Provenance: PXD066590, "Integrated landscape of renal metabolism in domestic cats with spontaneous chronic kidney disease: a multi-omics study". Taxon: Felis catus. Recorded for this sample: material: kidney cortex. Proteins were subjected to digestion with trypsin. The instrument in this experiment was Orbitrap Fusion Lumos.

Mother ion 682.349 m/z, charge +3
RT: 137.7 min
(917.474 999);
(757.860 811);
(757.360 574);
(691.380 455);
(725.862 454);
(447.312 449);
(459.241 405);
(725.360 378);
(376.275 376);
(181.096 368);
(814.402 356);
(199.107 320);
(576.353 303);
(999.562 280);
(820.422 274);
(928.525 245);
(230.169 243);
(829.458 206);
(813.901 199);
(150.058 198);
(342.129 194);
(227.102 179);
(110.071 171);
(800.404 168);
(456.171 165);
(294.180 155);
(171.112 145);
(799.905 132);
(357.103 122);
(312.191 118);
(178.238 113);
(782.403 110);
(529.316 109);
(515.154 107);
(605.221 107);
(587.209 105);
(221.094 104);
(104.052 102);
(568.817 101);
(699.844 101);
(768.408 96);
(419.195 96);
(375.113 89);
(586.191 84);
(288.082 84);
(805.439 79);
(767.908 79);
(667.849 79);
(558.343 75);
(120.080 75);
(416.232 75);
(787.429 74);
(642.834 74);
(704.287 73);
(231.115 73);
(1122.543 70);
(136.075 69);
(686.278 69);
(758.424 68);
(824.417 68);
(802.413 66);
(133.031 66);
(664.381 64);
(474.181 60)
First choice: DGDSVMVLPTIPEDEAK(tmt) (99%)
PTMs: a TMT 6/10/11-plex tag on K17
Matched intensity: 41%
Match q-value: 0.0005
Source protein: Peroxiredoxin-6 (PRDX6, A0ABI7WE97)
Precursor neutral mass: 2044.025 Da
Labelled peaks: 376.275: y(1), 447.312: y(2), 576.353: y(3), 691.380: y(4), 820.422: y(5), 917.474: y(6), 459.241: y(6)²⁺, 288.082: b(3), 375.113: b(4), 474.181: b(5), 605.221: b(6), 704.287: b(7), 558.343: y(3)-H2O, 802.413: y(5)-H2O, 357.103: b(4)-H2O, 456.171: b(5)-H2O, 587.209: b(6)-H2O, 686.278: b(7)-H2O, 294.180: int LPT-H2O, 312.191: int LPT, 342.129: int PED, 104.052: M immonium, 230.169: tag ion